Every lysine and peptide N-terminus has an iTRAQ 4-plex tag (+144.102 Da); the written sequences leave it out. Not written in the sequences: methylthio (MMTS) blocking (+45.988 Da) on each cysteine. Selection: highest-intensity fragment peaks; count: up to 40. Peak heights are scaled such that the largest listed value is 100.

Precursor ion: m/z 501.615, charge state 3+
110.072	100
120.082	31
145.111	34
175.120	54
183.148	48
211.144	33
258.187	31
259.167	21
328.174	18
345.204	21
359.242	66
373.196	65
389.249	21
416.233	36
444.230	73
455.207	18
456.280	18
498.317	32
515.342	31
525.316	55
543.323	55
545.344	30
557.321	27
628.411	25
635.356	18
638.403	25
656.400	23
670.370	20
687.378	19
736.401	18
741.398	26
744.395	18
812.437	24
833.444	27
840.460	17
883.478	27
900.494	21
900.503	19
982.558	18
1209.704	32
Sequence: GGNAIIPTFALER (99%)
Mods: only the fixed ones
Elemental formula: C65[13C]3H111N18[15N]O19
Share of listed intensity explained: 28%
Protein match: MBL fold metallo-hydrolase (DN052_09730, A0A2W1K1W4)
Residues: 241-253
Matched peaks:
120.082 → F immonium
145.111 → intact tag
175.120 → y(1)
345.204 → a(3)
373.196 → b(3)
444.230 → b(4)
557.321 → b(5)
635.356 → y(5)
736.401 → y(6)
833.444 → y(7)

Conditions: Organism of origin: Acidithiobacillus ferrooxidans ATCC 53993. Conditions of this sample: strain: ATCC 53993; material: cells; itraq mix: control (114), adapted to 100 mM CdSO4 (115), 60 min shock in 75 mM CdSO4 (116). Proteins were digested with trypsin. Instrument = TripleTOF 5600.